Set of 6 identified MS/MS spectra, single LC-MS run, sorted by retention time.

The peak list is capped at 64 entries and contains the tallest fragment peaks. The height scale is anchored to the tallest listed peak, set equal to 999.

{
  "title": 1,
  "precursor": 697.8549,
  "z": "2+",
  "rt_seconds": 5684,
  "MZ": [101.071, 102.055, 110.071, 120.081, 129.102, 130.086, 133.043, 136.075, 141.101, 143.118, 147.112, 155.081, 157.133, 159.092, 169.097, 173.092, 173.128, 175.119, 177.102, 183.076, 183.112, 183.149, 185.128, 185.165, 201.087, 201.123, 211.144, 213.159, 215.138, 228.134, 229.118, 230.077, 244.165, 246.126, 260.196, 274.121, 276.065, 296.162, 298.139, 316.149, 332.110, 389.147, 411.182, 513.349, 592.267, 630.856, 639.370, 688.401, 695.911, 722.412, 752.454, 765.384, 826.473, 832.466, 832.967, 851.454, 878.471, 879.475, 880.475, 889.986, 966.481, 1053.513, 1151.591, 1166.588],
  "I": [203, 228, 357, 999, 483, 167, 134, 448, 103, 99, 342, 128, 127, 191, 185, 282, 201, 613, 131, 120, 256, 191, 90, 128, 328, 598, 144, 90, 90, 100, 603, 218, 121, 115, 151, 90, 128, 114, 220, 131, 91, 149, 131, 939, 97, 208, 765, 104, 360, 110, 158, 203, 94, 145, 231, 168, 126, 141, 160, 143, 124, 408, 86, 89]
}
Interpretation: LDISDEFSEVIK - almost certain, 99%
Peak assignments: 102.055 = imm. E, 120.081 = imm. F, 129.102 = y1-H2O, 130.086 = y1-NH3, 147.112 = y1, 201.123 = a2, 229.118 = b2, 260.196 = y2, 298.139 = DIS-H2O internal, 316.149 = DIS internal, 332.110 = SDE internal, 722.412 = y6, 851.454 = y7, 966.481 = y8, 1053.513 = y9, 1166.588 = y10

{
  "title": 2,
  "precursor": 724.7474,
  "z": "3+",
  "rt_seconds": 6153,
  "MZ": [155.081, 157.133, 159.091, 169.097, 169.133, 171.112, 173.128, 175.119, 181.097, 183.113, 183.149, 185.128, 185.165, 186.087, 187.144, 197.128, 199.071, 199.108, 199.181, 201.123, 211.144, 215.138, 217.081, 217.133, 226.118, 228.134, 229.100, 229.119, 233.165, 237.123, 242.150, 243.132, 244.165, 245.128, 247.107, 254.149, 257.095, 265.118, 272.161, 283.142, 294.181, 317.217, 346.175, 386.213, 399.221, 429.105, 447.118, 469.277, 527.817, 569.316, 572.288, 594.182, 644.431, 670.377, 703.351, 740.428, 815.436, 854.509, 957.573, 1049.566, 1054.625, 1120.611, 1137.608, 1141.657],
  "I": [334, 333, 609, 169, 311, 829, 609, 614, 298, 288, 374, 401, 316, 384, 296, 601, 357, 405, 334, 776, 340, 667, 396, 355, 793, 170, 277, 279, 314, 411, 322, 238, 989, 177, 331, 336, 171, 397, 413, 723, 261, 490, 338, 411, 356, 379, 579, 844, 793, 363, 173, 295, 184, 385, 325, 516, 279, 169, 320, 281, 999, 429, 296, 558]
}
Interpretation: YTVAPTSLVVSPGQQTLLGLK - highly likely, 90%
Peak assignments: 237.123 = a2, 247.107 = b2-H2O, 265.118 = b2, 317.217 = y3, 346.175 = b3-H2O, 527.817 = y10^2+, 644.431 = y6, 815.436 = b8-H2O, 957.573 = y9, 1054.625 = y10, 1141.657 = y11

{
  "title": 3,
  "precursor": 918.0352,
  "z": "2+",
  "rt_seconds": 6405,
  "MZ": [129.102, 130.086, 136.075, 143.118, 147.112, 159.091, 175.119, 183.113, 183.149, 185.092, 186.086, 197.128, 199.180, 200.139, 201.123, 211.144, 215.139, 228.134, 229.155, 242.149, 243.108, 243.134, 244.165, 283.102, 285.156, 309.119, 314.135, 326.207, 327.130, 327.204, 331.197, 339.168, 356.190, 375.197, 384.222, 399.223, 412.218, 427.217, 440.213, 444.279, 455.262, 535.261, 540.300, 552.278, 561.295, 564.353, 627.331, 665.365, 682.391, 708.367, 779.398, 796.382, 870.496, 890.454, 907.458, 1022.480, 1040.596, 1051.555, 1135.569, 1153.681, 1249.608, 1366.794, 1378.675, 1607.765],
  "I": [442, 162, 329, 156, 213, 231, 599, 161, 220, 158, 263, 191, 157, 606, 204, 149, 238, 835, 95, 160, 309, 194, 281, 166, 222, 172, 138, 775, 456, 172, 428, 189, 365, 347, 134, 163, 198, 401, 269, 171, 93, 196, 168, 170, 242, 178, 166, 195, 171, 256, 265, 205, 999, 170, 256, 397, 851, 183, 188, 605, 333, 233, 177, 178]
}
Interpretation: INAGLNVIGIPSEIISPK - almost certain, 99%
Peak assignments: 129.102 = y1-H2O, 130.086 = y1-NH3, 147.112 = y1, 200.139 = a2, 228.134 = b2, 242.149 = AGL internal, 243.108 = NAG internal, 244.165 = y2, 285.156 = GLN internal, 314.135 = PSE internal, 327.204 = LNV internal, 331.197 = y3, 339.168 = b4-NH3, 356.190 = b4, 384.222 = GLNV internal, 427.217 = IPSE internal, 444.279 = y4, 540.300 = PSEII internal, 627.331 = PSEIIS internal, 665.365 = b7-NH3, 682.391 = b7, 870.496 = y8, 1040.596 = y10, 1153.681 = y11, 1366.794 = y13

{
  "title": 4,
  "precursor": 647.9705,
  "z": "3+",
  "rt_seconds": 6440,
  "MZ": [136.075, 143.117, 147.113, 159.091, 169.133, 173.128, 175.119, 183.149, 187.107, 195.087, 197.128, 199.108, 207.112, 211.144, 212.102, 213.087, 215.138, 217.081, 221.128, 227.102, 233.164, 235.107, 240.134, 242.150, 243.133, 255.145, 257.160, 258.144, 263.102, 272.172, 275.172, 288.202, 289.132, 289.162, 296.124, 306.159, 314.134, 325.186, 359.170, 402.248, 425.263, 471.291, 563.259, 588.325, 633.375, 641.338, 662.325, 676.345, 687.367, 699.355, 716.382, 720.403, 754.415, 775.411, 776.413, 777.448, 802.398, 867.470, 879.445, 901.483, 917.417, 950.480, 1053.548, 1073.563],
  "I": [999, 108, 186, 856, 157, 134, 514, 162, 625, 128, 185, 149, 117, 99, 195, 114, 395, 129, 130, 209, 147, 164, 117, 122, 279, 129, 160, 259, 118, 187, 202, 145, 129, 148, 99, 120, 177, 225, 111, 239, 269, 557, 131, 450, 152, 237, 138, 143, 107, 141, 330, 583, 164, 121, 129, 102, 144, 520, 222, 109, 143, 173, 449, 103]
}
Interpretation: DVPESFTSEAYQWLNR - highly likely, 90%
Peak assignments: 136.075 = imm. Y, 159.091 = imm. W, 175.119 = y1, 187.107 = a2, 289.162 = y2, 296.124 = PES-H2O internal, 314.134 = PES internal, 402.248 = y3, 588.325 = y4, 699.355 = y5-NH3, 716.382 = y5, 879.445 = y6, 950.480 = y7

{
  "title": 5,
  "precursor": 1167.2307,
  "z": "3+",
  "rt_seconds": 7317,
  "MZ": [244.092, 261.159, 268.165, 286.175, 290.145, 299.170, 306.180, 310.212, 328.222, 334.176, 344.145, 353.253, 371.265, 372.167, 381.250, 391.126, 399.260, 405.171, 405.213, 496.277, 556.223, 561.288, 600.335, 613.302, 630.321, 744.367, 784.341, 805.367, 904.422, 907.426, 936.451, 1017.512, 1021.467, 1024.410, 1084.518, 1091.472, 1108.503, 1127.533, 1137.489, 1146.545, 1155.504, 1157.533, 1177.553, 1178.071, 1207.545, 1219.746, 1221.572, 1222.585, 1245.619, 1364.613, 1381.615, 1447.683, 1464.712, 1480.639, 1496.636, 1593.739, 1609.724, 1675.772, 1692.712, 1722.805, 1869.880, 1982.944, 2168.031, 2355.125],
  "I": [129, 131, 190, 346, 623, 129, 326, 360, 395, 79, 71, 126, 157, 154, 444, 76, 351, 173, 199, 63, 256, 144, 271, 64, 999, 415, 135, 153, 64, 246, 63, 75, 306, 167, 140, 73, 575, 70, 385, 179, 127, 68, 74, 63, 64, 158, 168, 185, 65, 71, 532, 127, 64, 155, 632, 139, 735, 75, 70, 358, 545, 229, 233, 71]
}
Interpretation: LLTALNEC[+57.0215]TEWGQIFILDC[+57.0215]LSNYNPKDDR selected as M+1 - highly likely, 90%
Peak assignments: 244.092 = NE internal, 261.159 = IF internal, 268.165 = LTA-H2O internal, 286.175 = LTA internal, 290.145 = y2, 299.170 = ALN internal, 310.212 = b3-H2O, 328.222 = b3, 371.265 = a4, 372.167 = WGQ internal, 381.250 = b4-H2O, 391.126 = EC[+57.0215]T internal, 399.260 = b4, 405.171 = y3, 613.302 = y5-NH3, 630.321 = y5, 744.367 = y6, 805.367 = y13^2+, 907.426 = y7, 1021.467 = y8, 1084.518 = y18^2+, 1091.472 = y9-NH3, 1108.503 = y9, 1127.533 = b10-H2O, 1177.553 = y19^2+, 1221.572 = y10, 1222.585 = y10 13C, 1381.615 = y11, 1496.636 = y12, 1609.724 = y13, 1722.805 = y14, 1869.880 = y15, 1982.944 = y16, 2168.031 = y18

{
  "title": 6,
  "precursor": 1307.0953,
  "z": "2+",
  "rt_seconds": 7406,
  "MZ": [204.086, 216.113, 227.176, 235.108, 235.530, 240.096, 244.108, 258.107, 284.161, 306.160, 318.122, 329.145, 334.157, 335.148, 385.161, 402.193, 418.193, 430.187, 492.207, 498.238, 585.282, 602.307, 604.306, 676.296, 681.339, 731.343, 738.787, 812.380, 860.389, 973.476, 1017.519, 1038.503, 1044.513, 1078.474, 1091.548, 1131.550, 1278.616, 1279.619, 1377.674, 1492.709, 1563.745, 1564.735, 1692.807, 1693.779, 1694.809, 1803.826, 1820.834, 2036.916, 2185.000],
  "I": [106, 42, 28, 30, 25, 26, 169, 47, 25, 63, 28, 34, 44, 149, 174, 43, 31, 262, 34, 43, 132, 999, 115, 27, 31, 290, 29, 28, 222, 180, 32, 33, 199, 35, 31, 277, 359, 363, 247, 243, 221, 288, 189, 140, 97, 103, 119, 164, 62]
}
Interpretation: GWWFSEQEADVFSALEEPAVC[+57.0215]R - almost certain, 99%
Peak assignments: 216.113 = a2, 235.108 = FS internal, 240.096 = EQ-H2O internal, 244.108 = b2, 258.107 = EQ internal, 306.160 = WF-CO internal, 318.122 = y2-NH3, 329.145 = QEA internal, 334.157 = WF internal, 335.148 = y2, 402.193 = a3, 430.187 = b3, 492.207 = FSEQ internal, 585.282 = y5-NH3, 602.307 = y5, 731.343 = y6, 860.389 = y7, 973.476 = y8, 1044.513 = y9, 1131.550 = y10, 1278.616 = y11, 1279.619 = y11 13C, 1377.674 = y12, 1492.709 = y13, 1563.745 = y14, 1564.735 = y14 13C, 1692.807 = y15, 1803.826 = y16-NH3, 1820.834 = y16, 2036.916 = y18

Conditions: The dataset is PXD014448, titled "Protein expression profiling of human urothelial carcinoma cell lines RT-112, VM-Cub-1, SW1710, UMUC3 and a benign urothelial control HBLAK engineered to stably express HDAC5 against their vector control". Sampled organism(s): Homo sapiens. The study examines how stable lentiviral overexpression of HDAC5 changes the proteome of four urothelial carcinoma cell lines (RT112, VM-Cub-1, SW1710, UM-UC-3), each compared with its vector-only control. A benign immortalized urothelial cell line (HBLAK) with vector only was included as a non-cancerous reference. The sample: strain: UM-UC-3; material: cultured cells; genotype: HDAC5 overexpression (lentiviral); health: urothelial carcinoma; medium: DMEM GlutaMAX with 10% fetal calf serum. Protease used: trypsin. The peptide ions were fragmented by HCD; the mass spectrometer was Q Exactive.